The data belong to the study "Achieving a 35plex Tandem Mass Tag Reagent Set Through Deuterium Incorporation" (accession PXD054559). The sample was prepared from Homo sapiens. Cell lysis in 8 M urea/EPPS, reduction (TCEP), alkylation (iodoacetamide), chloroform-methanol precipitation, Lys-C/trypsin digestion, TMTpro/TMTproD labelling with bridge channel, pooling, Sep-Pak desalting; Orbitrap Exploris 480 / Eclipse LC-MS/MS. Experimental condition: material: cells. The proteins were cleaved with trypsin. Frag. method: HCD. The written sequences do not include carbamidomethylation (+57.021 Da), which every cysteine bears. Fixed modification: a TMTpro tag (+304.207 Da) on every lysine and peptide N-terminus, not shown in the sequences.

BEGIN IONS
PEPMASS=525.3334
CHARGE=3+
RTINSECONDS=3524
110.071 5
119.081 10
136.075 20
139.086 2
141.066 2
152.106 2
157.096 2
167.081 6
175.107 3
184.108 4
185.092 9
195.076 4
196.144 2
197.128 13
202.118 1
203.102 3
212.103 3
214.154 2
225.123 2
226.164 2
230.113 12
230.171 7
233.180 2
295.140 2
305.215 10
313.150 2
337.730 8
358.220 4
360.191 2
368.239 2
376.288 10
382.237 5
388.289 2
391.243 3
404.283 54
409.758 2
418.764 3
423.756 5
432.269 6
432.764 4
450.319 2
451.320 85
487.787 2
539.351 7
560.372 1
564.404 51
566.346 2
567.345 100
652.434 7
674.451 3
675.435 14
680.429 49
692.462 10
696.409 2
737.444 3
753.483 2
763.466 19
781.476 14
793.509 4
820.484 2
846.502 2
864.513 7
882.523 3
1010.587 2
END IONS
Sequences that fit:
* VYLTTQLK: near certain
Modifications: only the fixed ones
Chemical formula: C61[13C]14H126N12[15N]4O19
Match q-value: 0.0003
Protein: Transcription termination factor 2 (TTF2, Q9UNY4)
Location: 415-422
Fragment ions:
136.08: immonium Y
175.11: int(TT-CO)
185.09: int(TT-H2O)
202.12: int(TQ-CO)
203.10: int(TT)
212.10: int(TQ-H2O)
226.16: y1^2
230.11: int(TQ)
305.22: tag ion
376.29: a1
404.28: b1
451.32: y1
539.35: a2
564.40: y2
567.35: b2
652.43: a3
674.45: y3-H2O
675.44: y3-NH3
680.43: b3
692.46: y3
753.48: a4
763.47: b4-H2O
781.48: b4
793.51: y4
864.51: b5-H2O
882.52: b5
1010.59: b6